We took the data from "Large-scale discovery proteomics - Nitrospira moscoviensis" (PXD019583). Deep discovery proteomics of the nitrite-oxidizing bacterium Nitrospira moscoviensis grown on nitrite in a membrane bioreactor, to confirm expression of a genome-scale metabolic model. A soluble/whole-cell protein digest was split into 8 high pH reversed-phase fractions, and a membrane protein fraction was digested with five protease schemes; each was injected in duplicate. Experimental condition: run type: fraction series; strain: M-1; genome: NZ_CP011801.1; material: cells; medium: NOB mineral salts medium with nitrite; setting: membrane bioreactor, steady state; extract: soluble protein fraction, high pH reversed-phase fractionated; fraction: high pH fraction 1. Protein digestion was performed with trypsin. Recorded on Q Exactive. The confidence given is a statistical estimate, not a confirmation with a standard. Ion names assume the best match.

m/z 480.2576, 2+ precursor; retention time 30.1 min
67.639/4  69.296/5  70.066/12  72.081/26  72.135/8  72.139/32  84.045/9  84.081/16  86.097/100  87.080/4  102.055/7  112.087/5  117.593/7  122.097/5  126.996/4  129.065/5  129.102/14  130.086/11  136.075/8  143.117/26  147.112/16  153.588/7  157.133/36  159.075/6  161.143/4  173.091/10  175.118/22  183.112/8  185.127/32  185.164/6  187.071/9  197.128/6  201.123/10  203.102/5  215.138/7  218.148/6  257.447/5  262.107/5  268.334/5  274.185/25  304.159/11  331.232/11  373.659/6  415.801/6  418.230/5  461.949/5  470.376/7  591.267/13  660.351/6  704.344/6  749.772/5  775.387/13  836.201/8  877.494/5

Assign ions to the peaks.
175.118 y1 +R
274.185 y2 +V
591.267 y5 +SDD
704.344 y6 +I
775.387 y7 +A
185.127 b2 +LA
157.133 a2
183.112 int. IS-H2O
201.123 int. IS
72.081 imm. V
86.097 imm. L/I
112.087 imm. R-NH3

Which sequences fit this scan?
- LAAISDDVR	high, 95%

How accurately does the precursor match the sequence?
Calc. m/z 480.2615, error -8.0 ppm.

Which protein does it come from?
Oxygen sensor histidine kinase NreB (NITMOv2_4037, A0A0K2GHM4), residues 340 to 348.

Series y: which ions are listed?
y1, y2, y5, y6 and y7.